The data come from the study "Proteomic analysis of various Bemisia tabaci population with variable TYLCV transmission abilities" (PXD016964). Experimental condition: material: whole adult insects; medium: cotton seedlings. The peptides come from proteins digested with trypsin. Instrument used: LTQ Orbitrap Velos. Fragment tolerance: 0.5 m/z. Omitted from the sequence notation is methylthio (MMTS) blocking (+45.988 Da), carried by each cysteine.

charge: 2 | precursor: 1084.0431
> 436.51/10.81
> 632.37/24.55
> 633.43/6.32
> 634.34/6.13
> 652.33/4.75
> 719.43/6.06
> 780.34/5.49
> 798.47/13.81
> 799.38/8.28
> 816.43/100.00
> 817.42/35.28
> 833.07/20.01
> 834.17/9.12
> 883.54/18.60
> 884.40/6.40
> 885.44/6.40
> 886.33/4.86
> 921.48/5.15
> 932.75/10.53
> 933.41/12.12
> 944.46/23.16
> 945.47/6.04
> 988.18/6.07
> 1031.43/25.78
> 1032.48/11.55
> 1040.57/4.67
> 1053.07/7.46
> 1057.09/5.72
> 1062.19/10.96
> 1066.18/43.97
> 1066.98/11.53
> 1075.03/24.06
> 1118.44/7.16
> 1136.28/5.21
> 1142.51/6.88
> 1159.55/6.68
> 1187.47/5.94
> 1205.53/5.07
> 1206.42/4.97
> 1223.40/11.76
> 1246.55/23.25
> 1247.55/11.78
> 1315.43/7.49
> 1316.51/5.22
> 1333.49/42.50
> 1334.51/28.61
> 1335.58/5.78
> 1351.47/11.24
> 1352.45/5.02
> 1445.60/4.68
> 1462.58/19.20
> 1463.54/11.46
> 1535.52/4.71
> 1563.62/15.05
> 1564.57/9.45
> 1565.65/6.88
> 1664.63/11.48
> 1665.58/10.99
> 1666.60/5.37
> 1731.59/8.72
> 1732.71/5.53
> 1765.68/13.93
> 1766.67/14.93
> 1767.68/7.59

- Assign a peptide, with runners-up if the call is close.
  SSQVTTTESSQSKPSPVTSTK (prob. 0.99)

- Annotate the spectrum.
  - 632.37: y6
- 633.43: y6 M+1
- 719.43: y7
- 816.43: y8
- 817.42: y8 M+1
- 833.07: y16^2
- 883.54: y17^2
- 933.41: y18^2
- 944.46: y9
- 945.47: y9 M+1
- 1031.43: y10
- 1032.48: y10 M+1
- 1040.57: y20^2
- 1075.03: p-H2O^2
- 1118.44: b11-H2O
- 1136.28: b11
- 1142.51: y11-NH3
- 1159.55: y11
- 1205.53: b12-H2O
- 1223.40: b12
- 1246.55: y12
- 1247.55: y12 M+1
- 1333.49: y13
- 1351.47: b13
- 1352.45: b13 M+1
- 1445.60: y14-NH3
- 1462.58: y14
- 1463.54: y14 M+1
- 1535.52: b15
- 1563.62: y15
- 1564.57: y15 M+1
- 1664.63: y16
- 1665.58: y16 M+1
- 1731.59: b17
- 1732.71: b17 M+1
- 1765.68: y17
- 1766.67: y17 M+1

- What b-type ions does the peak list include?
  b11, b12, b13, b15 and b17.

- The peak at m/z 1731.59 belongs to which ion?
  The identity of the m/z 1731.59 peak is b17: the first 17 residues (SSQVTTTESSQSKPSPV), charge 1+.

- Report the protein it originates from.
  PDZ and LIM domain protein Zasp (BEMITA_LOCUS6329, A0A9P0CF36), residues 1392 to 1412.